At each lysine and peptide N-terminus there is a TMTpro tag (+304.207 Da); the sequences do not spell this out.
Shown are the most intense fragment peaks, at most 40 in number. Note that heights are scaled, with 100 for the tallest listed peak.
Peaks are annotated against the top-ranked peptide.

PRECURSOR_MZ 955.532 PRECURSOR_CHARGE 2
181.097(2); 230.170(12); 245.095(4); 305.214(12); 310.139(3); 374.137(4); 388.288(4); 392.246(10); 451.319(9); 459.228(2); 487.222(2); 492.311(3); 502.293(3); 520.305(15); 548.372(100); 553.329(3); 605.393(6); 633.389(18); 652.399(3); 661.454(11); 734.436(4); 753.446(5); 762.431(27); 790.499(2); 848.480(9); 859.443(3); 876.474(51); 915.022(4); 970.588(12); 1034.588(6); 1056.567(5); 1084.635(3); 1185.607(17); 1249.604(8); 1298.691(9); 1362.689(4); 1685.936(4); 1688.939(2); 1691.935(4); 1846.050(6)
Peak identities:
ion	m/z
y1	451.319
y2	548.372
y3	661.454
y4	790.499
y6	1034.588
b1	392.246
b2	520.305
b3	633.389
b4	762.431
b5	876.474
b8	1249.604
b9	1362.689
y6-CH4SO	970.588
y7-CH4SO	1084.635
b2-H2O	502.293
b5-NH3	859.443
b7-CH4SO	1056.567
b8-CH4SO	1185.607
b9-CH4SO	1298.691
a2	492.311
a3	605.393
a4	734.436
a5	848.480
internal PM[Oxidation]	245.095
internal PM[Oxidation]E	374.137
internal PM[Oxidation]EI	487.222
whole tag	305.214
Likeliest peptide: SQLENPM[Oxidation]EIPK
Confidence: 99%
Alternative assignments: none close
Modified residues: oxidation on M7 | Calculated mass: 1909.0476 Da | Intensity explained: 87% | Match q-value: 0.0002 | Precursor neutral mass: 1909.049 Da | Order not shown by the fragments: P6-M7

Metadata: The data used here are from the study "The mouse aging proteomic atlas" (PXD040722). Material from Mus musculus was analysed. The enzyme used for digestion was trypsin. The measurements were made on Orbitrap Fusion Lumos.